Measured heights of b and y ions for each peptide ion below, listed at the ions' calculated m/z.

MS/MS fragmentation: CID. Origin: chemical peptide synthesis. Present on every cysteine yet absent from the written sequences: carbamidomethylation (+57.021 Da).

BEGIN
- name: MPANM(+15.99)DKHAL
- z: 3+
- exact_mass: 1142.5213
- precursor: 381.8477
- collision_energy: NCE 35
Product m/z	RA	assignment
506.721	100	b9++
506.748	100	y9++
458.221	6	y8++
365.681	4	y6++
203.139	1	y2
471.202	1	b8++
468.293	1	y4
340.198	1	y3
422.703	1	y7++
234.650	1	y4++
229.101	1	b2
132.102	1	y1
676.243	1	b6
300.138	1	b3
414.181	1	b4
804.338	1	b7
844.398	1	y7
292.164	1	y5++
583.320	1	y5
730.355	1	y6
915.435	1	y8
561.216	1	b5
END

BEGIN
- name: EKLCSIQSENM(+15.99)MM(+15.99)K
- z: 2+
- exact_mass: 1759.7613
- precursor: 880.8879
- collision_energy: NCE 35
Product m/z	RA	assignment
816.367	100	y13++
902.342	81	y7
807.835	62	b13++
1030.400	60	y8
859.434	43	b7
1230.516	42	y10
686.267	34	y5
1390.547	33	y11
752.319	28	y12++
731.376	20	b6
1075.509	20	b9
371.229	19	b3
1143.484	18	y9
815.310	17	y6
1503.631	17	y12
1189.552	13	b10
572.224	11	y4
572.246	11	y9++
531.260	11	b4
734.317	9	b12++
946.466	7	b8
1336.587	7	b11
618.292	6	b5
425.189	6	y3
1467.628	6	b12
1614.663	5	b13
294.148	4	y2
615.762	3	y10++
430.221	2	b7++
668.797	2	b11++
258.145	2	b2
595.280	2	b10++
538.258	2	b9++
515.704	2	y8++
1631.726	1	y13
END

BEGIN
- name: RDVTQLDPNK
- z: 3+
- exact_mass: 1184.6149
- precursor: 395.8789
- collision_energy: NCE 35
Product m/z	RA	assignment
473.235	100	y4
357.201	95	b6++
357.693	95	y6++
586.320	94	y5
358.208	75	y3
600.310	70	b5
414.714	37	b7++
472.251	34	b4
520.262	31	b9++
293.663	29	y5++
371.204	28	b3
300.659	24	b5++
236.629	11	b4++
272.135	9	b2
714.378	8	y6
237.121	7	y4++
261.156	7	y2
179.608	4	y3++
147.113	3	y1
408.217	3	y7++
463.241	2	b8++
713.394	2	b6
515.264	2	y9++
828.421	2	b7
186.106	1	b3++
131.081	1	y2++
914.494	1	y8
815.426	1	y7
END